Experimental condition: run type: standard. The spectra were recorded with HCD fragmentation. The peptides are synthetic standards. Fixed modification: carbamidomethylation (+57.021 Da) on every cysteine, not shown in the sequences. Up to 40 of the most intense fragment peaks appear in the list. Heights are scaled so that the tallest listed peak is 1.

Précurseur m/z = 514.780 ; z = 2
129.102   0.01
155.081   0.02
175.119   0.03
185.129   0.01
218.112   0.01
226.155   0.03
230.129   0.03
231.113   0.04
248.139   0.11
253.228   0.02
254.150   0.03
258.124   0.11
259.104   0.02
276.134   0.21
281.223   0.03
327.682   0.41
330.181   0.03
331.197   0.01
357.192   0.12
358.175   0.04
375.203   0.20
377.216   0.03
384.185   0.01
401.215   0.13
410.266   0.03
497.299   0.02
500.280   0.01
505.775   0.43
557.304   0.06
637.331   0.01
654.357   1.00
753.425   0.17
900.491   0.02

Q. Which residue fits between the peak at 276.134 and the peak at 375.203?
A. The two peaks differ by 99.069; this matches valine (V), residue mass 99.068.

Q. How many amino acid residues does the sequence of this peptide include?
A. 9 amino acid residues.

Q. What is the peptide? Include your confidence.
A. QFVPGVPER
Est. probability: 99%

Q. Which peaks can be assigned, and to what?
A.
- y1+, 175.119
- y3+, 401.215
- y4+, 500.280
- y5+, 557.304
- y6+, 654.357
- y6++, 327.682
- y7+, 753.425
- y7++, 377.216
- y8+, 900.491
- b2+, 276.134
- b3+, 375.203
- y3-NH3+, 384.185
- y6-NH3+, 637.331
- b2-H2O+, 258.124
- b3-H2O+, 357.192
- b3-NH3+, 358.175
- a2+, 248.139
- precursor-H2O++, 505.775
- int. PG, 155.081
- int. VPG, 254.150

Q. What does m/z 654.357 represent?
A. The ion at m/z 654.357 is y6+, corresponding to the last 6 residues (PGVPER), charge 1+.